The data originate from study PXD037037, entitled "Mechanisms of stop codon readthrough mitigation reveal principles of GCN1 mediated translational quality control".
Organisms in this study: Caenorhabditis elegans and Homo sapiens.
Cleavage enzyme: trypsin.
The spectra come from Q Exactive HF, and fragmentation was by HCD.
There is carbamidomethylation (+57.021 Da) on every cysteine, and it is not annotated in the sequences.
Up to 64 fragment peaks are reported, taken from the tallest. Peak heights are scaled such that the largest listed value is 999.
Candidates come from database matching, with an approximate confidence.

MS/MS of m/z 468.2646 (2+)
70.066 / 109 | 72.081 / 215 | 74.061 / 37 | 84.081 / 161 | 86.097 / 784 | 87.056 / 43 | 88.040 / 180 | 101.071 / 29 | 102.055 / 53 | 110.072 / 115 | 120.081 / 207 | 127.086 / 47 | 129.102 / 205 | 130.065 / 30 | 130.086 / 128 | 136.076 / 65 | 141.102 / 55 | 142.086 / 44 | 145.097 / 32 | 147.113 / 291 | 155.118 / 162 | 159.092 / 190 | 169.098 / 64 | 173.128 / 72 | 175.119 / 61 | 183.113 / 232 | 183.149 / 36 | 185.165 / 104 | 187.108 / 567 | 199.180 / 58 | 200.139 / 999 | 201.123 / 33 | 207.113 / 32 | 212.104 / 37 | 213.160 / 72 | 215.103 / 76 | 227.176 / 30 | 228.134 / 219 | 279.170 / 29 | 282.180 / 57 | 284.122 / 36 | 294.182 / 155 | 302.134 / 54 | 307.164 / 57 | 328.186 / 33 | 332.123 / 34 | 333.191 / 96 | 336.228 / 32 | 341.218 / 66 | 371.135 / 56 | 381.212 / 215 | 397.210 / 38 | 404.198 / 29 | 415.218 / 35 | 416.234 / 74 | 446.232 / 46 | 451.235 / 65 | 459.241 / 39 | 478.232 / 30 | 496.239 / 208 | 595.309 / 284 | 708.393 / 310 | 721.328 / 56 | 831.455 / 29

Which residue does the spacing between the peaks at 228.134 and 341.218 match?
The difference is 113.084, which corresponds to leucine or isoleucine (L/I), residue mass 113.084.

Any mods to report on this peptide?
No reportable modification.

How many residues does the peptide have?
Residue count: 8.

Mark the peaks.
ion	m/z
y1	147.113
y2	294.182
y3	381.212
y4	496.239
y5	595.309
y6	708.393
b2	228.134
b3	341.218
y1-H2O	129.102
y1-NH3	130.086
y4-H2O	478.232
a1	87.056
a2	200.139
int. LV-CO	185.165
int. VD-CO	187.108
int. LL-CO	199.180
int. LV	213.160
int. VD	215.103
int. LL	227.176
int. VDS-H2O	284.122
int. VDS	302.134
int. LVD	328.186
int. LVDS	415.218
immonium V	72.081
immonium K-NH3	84.081
immonium L/I	86.097
immonium D	88.040
immonium F	120.081

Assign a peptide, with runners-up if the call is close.
NLLVDSFK
Confidence in the match: near certain

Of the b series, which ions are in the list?
b2 and b3.

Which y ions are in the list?
y1, y2, y3, y4, y5 and y6.

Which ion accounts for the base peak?
The annotation at m/z 200.139 is a2, which stands for the first 2 residues (NL), charge 1+, minus CO.

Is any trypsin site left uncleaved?
No missed cleavages.